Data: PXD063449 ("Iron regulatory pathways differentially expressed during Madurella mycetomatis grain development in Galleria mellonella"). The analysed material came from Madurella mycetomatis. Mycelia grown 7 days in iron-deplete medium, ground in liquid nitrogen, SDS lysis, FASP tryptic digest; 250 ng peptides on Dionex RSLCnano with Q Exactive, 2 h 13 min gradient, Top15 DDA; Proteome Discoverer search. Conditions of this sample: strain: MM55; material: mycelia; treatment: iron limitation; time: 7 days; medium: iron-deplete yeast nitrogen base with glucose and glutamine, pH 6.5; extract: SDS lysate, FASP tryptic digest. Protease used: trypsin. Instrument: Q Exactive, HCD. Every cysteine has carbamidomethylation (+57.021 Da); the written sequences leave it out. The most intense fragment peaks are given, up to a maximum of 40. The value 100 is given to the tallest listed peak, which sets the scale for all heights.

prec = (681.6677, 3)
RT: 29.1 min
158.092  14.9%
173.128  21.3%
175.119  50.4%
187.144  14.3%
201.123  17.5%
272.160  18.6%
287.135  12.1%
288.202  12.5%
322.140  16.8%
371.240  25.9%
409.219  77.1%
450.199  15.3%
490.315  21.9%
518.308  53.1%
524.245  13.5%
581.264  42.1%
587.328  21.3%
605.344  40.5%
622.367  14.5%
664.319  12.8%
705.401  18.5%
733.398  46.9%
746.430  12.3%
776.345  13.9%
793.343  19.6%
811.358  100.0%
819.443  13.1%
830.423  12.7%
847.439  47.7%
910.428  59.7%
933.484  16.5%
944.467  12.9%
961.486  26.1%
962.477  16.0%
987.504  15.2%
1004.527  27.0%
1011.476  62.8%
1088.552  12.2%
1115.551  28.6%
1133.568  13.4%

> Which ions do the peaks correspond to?
y1 (175.119); y3 (409.219); y4 (524.245); y5 (581.264); y7 (811.358); y8 (910.428); y9 (1011.476); b3 (371.240); b4 (518.308); b5 (605.344); b6 (733.398); b7 (847.439); b8 (961.486); b10 (1133.568); y1-NH3 (158.092); y7-H2O (793.343); b5-H2O (587.328); b7-NH3 (830.423); b8-NH3 (944.467); b10-H2O (1115.551); a4 (490.315); a6 (705.401); a7 (819.443); a8 (933.484); int(TV-CO) (173.128); int(TV) (201.123); int(ATV) (272.160); int(NAT) (287.135)

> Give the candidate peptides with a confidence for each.
RLTFSQNNATVETGDYAR
Confidence in the match: confident

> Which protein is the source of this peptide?
NADPH-dependent 1-acyldihydroxyacetone phosphate reductase (MMYC01_203784, A0A175W823), residues 212 to 229.